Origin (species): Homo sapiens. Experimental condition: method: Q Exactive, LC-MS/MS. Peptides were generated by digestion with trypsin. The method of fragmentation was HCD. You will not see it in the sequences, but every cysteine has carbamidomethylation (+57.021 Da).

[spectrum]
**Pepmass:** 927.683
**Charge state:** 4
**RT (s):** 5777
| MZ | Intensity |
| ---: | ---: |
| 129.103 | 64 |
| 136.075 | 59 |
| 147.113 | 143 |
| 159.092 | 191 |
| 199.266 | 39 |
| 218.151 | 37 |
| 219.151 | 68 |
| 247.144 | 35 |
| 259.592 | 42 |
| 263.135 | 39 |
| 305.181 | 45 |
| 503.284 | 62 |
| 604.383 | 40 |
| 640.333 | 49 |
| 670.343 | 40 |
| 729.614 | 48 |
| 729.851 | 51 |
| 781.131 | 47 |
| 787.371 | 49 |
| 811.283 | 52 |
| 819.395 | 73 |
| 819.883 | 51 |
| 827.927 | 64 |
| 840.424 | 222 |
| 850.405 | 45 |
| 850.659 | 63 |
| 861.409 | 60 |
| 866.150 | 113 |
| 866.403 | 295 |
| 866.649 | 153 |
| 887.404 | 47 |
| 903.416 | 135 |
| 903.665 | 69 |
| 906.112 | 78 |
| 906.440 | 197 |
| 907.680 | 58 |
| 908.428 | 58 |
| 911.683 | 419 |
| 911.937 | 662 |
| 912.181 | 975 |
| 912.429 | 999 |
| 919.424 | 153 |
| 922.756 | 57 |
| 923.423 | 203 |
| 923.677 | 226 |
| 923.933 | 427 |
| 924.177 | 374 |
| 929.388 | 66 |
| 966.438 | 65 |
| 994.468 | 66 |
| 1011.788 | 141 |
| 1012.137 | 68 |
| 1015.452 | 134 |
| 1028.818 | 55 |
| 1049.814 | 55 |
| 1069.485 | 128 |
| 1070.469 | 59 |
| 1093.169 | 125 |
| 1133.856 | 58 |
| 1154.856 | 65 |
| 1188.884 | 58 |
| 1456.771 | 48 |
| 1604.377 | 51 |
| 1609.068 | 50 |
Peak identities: 129.103 -> y1-H2O, 136.075 -> Y immonium, 147.113 -> y1, 159.092 -> W immonium, 218.151 -> y2, 219.151 -> a2, 247.144 -> b2, 305.181 -> y3, 503.284 -> y5, 840.424 -> y15²⁺, 861.409 -> y23³⁺, 866.150 -> y30⁴⁺, 866.403 -> y30⁴⁺ isotope, 866.649 -> y30⁴⁺ 2nd isotope, 911.683 -> parent-CH4SO⁴⁺, 911.937 -> parent-CH4SO⁴⁺ isotope, 912.181 -> parent-CH4SO⁴⁺ 2nd isotope, 912.429 -> parent-CH4SO⁴⁺ 3rd isotope, 923.423 -> parent-NH3⁴⁺, 923.677 -> parent-NH3⁴⁺ isotope, 923.933 -> parent-NH3⁴⁺ 2nd isotope, 924.177 -> parent-NH3⁴⁺ 3rd isotope
Best candidate: VFWENHDPTQGM(+15.99)RQGNDHGTQYRSAIYPTSAK
Certainty: 60%
Precursor neutral mass: 3706.703 Da